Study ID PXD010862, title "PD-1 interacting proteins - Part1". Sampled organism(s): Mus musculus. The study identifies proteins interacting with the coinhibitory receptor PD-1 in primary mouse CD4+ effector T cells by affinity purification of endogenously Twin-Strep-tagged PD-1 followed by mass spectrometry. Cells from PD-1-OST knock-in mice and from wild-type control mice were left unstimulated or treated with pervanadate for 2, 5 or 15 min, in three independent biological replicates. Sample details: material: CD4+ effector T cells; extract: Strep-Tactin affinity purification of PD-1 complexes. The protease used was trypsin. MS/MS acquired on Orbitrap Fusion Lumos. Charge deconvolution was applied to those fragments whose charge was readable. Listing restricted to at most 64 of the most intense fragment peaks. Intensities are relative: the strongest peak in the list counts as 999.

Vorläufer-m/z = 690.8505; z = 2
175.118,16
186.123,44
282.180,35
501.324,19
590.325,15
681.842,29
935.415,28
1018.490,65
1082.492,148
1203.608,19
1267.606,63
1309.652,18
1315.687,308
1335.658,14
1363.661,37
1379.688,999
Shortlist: {"IK(+57.02)FEM(+15.99)EQNLR": "speculative, 35%", "anything else": "fair, 65%"}
Precursor neutral mass: 1379.686 Da
Peak labels:
175.118,16 = y1
186.123,44 = unassigned
282.180,35 = b2-NH3
501.324,19 = unassigned
590.325,15 = unassigned
681.842,29 = p-H2O++
935.415,28 = y7
1018.490,65 = y8-CH4SO
1082.492,148 = y8
1203.608,19 = y9-CH4SO
1267.606,63 = y9
1309.652,18 = unassigned
1315.687,308 = unassigned
1335.658,14 = unassigned
1363.661,37 = unassigned
1379.688,999 = unassigned